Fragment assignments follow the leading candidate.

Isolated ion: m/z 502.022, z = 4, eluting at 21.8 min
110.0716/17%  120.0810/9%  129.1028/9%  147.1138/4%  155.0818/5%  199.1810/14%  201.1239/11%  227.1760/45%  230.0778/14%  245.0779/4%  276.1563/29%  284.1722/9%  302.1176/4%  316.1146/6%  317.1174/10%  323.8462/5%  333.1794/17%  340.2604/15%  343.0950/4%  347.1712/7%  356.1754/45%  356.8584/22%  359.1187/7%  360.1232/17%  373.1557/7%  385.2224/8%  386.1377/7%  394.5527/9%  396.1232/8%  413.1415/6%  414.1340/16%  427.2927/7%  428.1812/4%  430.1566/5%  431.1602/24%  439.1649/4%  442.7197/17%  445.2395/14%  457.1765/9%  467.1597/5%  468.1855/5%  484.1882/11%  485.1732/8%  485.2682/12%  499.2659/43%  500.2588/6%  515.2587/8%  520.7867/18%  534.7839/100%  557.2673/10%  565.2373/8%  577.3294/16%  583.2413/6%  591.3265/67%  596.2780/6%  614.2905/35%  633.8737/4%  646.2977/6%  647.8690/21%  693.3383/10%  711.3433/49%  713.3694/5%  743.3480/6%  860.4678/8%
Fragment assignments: 147.1138 is y(1), 284.1722 is y(2), 557.2673 is y(5), 614.2905 is y(6), 711.3433 is y(7), 356.1754 is y(7)++, 860.4678 is b(7), 499.2659 is b(8)++, 333.1794 is b(8)+++, 534.7839 is b(9)++, 356.8584 is b(9)+++, 591.3265 is b(10)++, 394.5527 is b(10)+++, 647.8690 is b(11)++, 129.1028 is y(1)-H2O, 596.2780 is y(6)-H2O, 693.3383 is y(7)-H2O, 347.1712 is y(7)-H2O++, 155.0818 is PG internal, 199.1810 is LL-CO internal, 227.1760 is LL internal, 245.0779 is ED internal, 316.1146 is EDA internal, 428.1812 is PGGSE internal, 565.2373 is PGGSEH internal, 110.0716 is immonium H, 120.0810 is immonium F
Hits:
- RKEDAIFHALLPGGSEHK, secure
PTMs: none
Molecular formula: C89H141N27O26
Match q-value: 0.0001
Protein match: Anhydromevalonate phosphate decarboxylase (MMP1288, Q6LXR1)
Residues: 263-280
Taxon: Methanococcus maripaludis
Order not fixed by the main ion series: R1-F7, G14-E16

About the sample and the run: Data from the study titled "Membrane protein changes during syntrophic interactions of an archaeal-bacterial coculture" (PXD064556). Organisms in this study: Nitratidesulfovibrio vulgaris str. Hildenborough and Methanococcus maripaludis S2. Sample conditions: treatment: monoculture; material: whole cells; medium: CCMA medium, anaerobic, 37 °C; time: stationary phase. Proteins were proteolysed with trypsin. The instrument was Orbitrap Exploris 480, and the fragmentation method was HCD.